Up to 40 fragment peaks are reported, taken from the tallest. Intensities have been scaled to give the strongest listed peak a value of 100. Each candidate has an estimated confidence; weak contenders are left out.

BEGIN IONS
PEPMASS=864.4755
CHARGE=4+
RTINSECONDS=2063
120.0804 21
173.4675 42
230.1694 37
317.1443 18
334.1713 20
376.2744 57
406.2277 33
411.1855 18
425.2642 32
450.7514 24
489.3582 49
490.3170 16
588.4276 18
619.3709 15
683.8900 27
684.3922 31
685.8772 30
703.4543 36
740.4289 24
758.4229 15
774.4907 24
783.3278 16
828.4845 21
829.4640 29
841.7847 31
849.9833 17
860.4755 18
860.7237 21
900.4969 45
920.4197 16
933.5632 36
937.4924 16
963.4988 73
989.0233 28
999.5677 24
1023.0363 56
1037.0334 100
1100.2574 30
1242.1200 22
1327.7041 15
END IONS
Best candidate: [TMT6plex]-FK[TMT6plex]DIFQELYDN[Deamidated]EYK[TMT6plex]PLFEAK[TMT6plex]
Assignment confidence: likely
Could also be: [TMT6plex]-FK[TMT6plex]DIFQELYDNEYK[TMT6plex]PLFEAK[TMT6plex] via the M+1 peak [long shot]
A deamidated peptide is hard to tell from a heavier isotope of the unmodified one.
Neutral mass: 3453.873 Da
Peaks accounted for (top candidate): 376.27 [y1], 230.17 [cleaved tag], 933.56 [y6], 425.26 [b3²⁺], 684.39 [b7²⁺ isotope], 683.89 [b7²⁺], 740.43 [b8²⁺], 120.08 [Imm-F], 619.37 [b6²⁺]

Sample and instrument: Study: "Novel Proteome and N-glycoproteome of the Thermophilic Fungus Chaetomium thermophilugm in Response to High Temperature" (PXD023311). Organism: Thermochaetoides thermophila. Sample details: strain: CGMCC 3.17990; material: mycelium; medium: CCM medium; time: 3 days growth; temperature: 30, 50 and 55 °C mixed in one TMT set; fraction: 7. The protein sample was treated with trypsin for digestion. Precursors were fragmented using HCD; instrument: Q Exactive Plus.